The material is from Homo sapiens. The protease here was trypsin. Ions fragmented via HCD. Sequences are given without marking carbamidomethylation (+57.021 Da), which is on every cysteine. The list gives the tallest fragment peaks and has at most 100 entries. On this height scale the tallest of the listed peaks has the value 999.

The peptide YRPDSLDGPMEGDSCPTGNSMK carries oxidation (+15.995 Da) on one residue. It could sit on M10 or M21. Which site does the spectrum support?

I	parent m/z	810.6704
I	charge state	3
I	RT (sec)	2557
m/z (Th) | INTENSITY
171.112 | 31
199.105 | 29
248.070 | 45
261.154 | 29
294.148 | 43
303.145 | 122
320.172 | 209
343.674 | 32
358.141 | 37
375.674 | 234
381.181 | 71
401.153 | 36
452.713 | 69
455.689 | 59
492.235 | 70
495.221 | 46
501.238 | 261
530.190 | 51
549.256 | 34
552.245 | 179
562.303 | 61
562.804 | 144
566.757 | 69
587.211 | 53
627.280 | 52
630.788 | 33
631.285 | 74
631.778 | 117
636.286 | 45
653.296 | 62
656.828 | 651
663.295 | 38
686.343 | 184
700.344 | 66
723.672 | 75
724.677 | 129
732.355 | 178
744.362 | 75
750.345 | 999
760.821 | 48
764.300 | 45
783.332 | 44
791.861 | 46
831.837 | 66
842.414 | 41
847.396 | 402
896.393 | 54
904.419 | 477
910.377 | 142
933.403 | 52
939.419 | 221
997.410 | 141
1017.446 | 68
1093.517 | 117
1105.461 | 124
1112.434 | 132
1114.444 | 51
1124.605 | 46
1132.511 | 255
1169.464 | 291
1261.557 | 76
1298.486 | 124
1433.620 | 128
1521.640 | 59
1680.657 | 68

The site is M21, and the peptide is written YRPDSLDGPMEGDSCPTGNSM[Oxidation]K. The modification must be on M21, not on M10, to fit y7 at 750.345, b10 at 1132.511 and y11 at 1169.464.

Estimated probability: 99%
Assigned peaks: 750.345 -> y7, 904.419 -> b8, 847.396 -> b7, 1169.464 -> y11, 501.238 -> b9^2, 1132.511 -> b10, 375.674 -> y7^2, 320.172 -> b2, 686.343 -> y7-64, 552.245 -> y5, 910.377 -> y8, 997.410 -> y9, 1112.434 -> y10, 1433.620 -> b13, 1298.486 -> y12, 1105.461 -> y11-64, 303.145 -> b2-17, 1261.557 -> b11, 631.285 -> b11^2, 381.181 -> y3, 492.235 -> b9-18^2, 566.757 -> b10^2, 452.713 -> b8^2, 1680.657 -> b15, 831.837 -> b15-18^2, 653.296 -> y6, 455.689 -> y8^2, 530.190 -> int(PMEGD), 760.821 -> b14^2, 495.221 -> y4, 248.070 -> int(SC), 294.148 -> y2, 358.141 -> int(PME)